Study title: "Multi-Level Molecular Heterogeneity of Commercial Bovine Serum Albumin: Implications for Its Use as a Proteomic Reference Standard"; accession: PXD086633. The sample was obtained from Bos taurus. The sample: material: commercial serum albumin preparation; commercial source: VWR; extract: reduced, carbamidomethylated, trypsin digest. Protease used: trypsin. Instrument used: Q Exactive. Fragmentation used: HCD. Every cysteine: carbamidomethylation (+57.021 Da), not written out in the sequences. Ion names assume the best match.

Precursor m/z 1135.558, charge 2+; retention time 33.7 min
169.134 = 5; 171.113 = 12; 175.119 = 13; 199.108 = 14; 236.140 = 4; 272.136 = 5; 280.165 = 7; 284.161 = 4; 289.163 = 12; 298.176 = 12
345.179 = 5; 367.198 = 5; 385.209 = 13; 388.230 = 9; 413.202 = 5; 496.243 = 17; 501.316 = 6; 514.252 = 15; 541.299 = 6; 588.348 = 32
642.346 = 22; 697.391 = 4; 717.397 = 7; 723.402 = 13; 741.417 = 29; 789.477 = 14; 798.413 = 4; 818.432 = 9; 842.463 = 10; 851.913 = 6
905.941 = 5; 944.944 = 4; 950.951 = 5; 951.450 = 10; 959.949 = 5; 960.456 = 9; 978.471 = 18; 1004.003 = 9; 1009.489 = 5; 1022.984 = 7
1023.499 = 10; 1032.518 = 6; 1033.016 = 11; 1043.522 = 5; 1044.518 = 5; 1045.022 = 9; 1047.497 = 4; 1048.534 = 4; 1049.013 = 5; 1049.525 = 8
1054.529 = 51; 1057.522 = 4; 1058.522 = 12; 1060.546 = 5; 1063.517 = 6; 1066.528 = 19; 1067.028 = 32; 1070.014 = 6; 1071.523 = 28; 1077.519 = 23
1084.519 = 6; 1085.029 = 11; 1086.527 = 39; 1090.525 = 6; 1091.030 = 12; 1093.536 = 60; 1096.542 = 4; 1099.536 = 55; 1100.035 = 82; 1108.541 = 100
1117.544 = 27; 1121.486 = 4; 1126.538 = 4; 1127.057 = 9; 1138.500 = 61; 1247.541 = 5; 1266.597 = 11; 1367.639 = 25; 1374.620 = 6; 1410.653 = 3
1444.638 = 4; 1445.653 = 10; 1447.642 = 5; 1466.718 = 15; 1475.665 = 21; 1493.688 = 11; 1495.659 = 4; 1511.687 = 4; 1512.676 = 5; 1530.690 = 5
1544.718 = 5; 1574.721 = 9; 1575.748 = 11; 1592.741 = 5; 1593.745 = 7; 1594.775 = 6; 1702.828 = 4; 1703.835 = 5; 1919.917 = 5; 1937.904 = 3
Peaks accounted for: y1 175.12; y2 289.16; y3 388.23; y4 501.32; y5 588.35; y6 717.40; y7 818.43; y8 978.47; y9 1138.50; y17++ 1085.03; b2 199.11; b3 298.18; b4 385.21; b5 514.25; b6 642.35; b7 741.42; b8 842.46; y2-NH3 272.14; y8-H2O 960.46; y11-H2O 1511.69; y11-NH3 1512.68; b3-H2O 280.17; b4-H2O 367.20; b5-H2O 496.24; b7-H2O 723.40; a2 171.11; p-H2O++ 1126.54; PVS internal 284.16; SEK internal 345.18; PVSE internal 413.20; PVSEK internal 541.30
Assignment: TPVSEKVTK(+162.05)CCTESLVNR [good]
Chemical formula: C92H160N26O36S2
Share of listed intensity explained: 30%
From protein: Albumin (ALB, P02769)
Protein positions: 490-507
Observed mass: 2269.101 Da
Order not fixed by the main ion series: none